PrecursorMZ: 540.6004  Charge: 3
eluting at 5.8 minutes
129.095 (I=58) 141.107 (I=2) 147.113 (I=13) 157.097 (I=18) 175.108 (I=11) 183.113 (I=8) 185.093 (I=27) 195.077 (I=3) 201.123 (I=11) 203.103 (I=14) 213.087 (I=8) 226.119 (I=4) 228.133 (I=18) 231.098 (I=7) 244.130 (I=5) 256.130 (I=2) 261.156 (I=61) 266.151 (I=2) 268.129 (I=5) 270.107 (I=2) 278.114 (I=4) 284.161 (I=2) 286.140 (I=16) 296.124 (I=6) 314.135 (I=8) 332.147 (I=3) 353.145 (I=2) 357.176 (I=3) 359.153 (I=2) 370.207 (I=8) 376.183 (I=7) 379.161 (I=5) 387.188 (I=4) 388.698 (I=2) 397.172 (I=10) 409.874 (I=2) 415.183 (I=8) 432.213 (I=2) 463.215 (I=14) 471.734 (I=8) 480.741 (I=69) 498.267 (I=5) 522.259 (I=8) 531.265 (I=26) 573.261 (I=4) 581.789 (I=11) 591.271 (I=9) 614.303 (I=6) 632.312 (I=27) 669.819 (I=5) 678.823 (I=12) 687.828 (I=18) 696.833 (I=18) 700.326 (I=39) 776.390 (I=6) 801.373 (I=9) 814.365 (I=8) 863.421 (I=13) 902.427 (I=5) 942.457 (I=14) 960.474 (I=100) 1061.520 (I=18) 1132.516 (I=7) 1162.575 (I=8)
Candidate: AGVETTTPSK(cm)QSNNK [more likely than not]
Fragment assignments: y1 147.11 | int GV 157.10 | int TT-CO 175.11 | int PS 185.09 | int TT 203.10 | int ET-H2O 213.09 | b3 228.13 | int ET 231.10 | y2-NH3 244.13 | y2 261.16 | int GVE-H2O 268.13 | int GVE 286.14 | int ETT-H2O 314.14 | int ETT 332.15 | b4 357.18 | int GVET 387.19 | y6 2+ 388.70 | y7 2+ 432.21 | y8-H2O 2+ 471.73 | y8 2+ 480.74 | y9-H2O 2+ 522.26 | y9 2+ 531.27 | y5-NH3 573.26 | y10 2+ 581.79 | y11 2+ 632.31 | y12-H2O 2+ 687.83 | y12 2+ 696.83 | int PSK(cm)QSN 700.33 | y6 776.39 | y7 863.42 | y8-H2O 942.46 | y8 960.47 | y9 1061.52 | y10 1162.58

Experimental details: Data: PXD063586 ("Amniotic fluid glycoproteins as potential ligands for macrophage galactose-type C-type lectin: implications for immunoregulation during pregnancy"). Organism(s): Homo sapiens. Protease used: trypsin. The spectra were recorded on Orbitrap Exploris 480.